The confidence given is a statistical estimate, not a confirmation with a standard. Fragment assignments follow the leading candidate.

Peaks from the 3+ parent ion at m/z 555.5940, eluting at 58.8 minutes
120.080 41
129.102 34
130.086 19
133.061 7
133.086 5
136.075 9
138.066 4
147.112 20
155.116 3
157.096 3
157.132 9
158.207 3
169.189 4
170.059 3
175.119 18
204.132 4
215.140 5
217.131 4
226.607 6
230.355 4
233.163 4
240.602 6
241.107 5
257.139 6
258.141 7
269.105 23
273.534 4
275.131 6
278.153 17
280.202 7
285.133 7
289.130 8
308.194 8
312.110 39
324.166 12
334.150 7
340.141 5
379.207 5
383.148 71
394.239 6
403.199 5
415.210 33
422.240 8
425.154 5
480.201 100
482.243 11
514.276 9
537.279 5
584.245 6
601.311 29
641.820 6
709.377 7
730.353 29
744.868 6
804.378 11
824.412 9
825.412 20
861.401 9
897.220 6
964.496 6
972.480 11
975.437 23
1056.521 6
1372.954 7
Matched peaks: [(147.112, "y1 +K"), (278.153, "y2 +M"), (415.210, "y3 +H"), (514.276, "y4 +V"), (601.311, "y5 +S"), (730.353, "y6 +E"), (861.401, "y7 +M"), (975.437, "y8 +N"), (641.820, "y11²⁺ +PPI"), (312.110, "b2 +(carb)-MH"), (383.148, "b3 +A"), (480.201, "b4 +P"), (240.602, "b4²⁺"), (289.130, "b5²⁺ +P"), (804.378, "b7 +IN"), (129.102, "y1-H2O"), (130.086, "y1-NH3"), (269.105, "int HM"), (308.194, "int PPI"), (324.166, "int SVH"), (422.240, "int PPIN")]
Hits:
  (carb)-MHAPPINMESVHMK: 99%
PTMs: carbamylation on the N-terminus
Mass error: -1.9 ppm
Share of listed intensity explained: 62%
Source protein: Coatomer subunit delta (ARCN1, P48444)
Location: 264-277
Taxon: Homo sapiens
Precursor neutral mass: 1663.760 Da
Stretches of unproven order: M1-H2

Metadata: Organism of origin: Homo sapiens. Experimental condition: run type: fraction series; strain: HEK293; material: cells; dose: 1 mg peptide; fraction: 04. Enzyme used for proteolysis: trypsin. Fragmentation by HCD.